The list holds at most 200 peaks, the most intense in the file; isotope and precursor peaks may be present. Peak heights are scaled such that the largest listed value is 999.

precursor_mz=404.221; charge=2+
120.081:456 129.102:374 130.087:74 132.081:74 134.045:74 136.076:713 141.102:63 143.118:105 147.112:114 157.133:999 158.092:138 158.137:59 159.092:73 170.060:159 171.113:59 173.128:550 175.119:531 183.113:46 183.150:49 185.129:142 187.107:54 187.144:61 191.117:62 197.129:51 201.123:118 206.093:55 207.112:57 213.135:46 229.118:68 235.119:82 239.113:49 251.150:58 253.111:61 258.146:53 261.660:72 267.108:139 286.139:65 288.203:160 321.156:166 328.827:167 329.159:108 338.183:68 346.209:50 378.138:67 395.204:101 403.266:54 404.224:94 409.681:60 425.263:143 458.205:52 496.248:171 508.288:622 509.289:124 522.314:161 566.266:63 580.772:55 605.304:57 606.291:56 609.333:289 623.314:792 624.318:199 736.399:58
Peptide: AIDLGYR [99%]
Monoisotopic mass: 806.4287 Da
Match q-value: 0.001
Protein: Aldo-keto reductase family 1 member B1 (Akr1b1, P45376)
Location: 35-41
Species: Mus musculus
Termini: one end was not made by the enzyme
Annotation:
ion	m/z
a2	157.133
y5	623.314
immonium Y	136.076
y4	508.288
y1	175.119
y5 13C	624.318
y2-NH3	321.156
b2	185.129
y1-NH3	158.092
y4 13C	509.289
int. ID-CO	201.123
int. LG-CO	143.118
y3	395.204
prec^2	404.224
y2	338.183
int. ID	229.118
int. DLG	286.139
int. LG	171.113
a2 13C	158.137
y6	736.399
y5-H2O	605.304
y5-NH3	606.291

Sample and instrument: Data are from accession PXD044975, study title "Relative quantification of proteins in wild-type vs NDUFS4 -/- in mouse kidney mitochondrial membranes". organism=Mus musculus. Recorded for this sample: material: kidney mitochondrial membranes; genotype: Ndufs4 knockout (-/-); health: Leigh syndrome model; time: age 4-5 weeks. The digestion used trypsin. The mass spectrometer used was Q Exactive HF, with HCD as the fragmentation method.